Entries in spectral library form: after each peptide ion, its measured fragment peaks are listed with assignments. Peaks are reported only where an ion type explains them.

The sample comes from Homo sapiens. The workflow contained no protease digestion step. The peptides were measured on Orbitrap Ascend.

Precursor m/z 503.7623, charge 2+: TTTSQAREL
    peak 132.102 I=2 (y1)
    peak 175.108 I=16 (a2)
    peak 185.092 I=8 (b2-H2O)
    peak 203.103 I=12 (b2)
    peak 243.134 I=4 (y2-H2O)
    peak 286.139 I=5 (b3-H2O)
    peak 417.245 I=4 (y3)
    peak 488.283 I=16 (y4)
    peak 616.341 I=16 (y5)
    peak 703.373 I=45 (y6)
    peak 746.382 I=3 (b7)
    peak 786.413 I=16 (y7-H2O)
    peak 804.421 I=100 (y7)
    peak 905.471 I=5 (y8)
Est. probability: 99%

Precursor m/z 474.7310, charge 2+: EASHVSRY
    peak 110.071 I=12 (imm(H))
    peak 136.076 I=5 (imm(Y))
    peak 173.092 I=13 (a2)
    peak 183.076 I=7 (b2-H2O)
    peak 197.104 I=6 (int(SH-CO))
    peak 201.087 I=5 (b2)
    peak 225.099 I=12 (int(SH))
    peak 270.108 I=4 (b3-H2O)
    peak 338.182 I=5 (y2)
    peak 375.190 I=6 (b7-H2O(2+))
    peak 397.184 I=6 (a4)
    peak 401.204 I=6 (y7-H2O(2+))
    peak 407.168 I=21 (b4-H2O)
    peak 425.179 I=8 (b4)
    peak 425.213 I=51 (y3)
    peak 506.235 I=6 (b5-H2O)
    peak 524.284 I=87 (y4)
    peak 661.338 I=91 (y5)
    peak 730.362 I=24 (y6-H2O)
    peak 748.372 I=100 (y6)
    peak 767.378 I=63 (b7)
    peak 819.411 I=23 (y7)
    peak 948.452 I=100 (parent)
Est. probability: 99%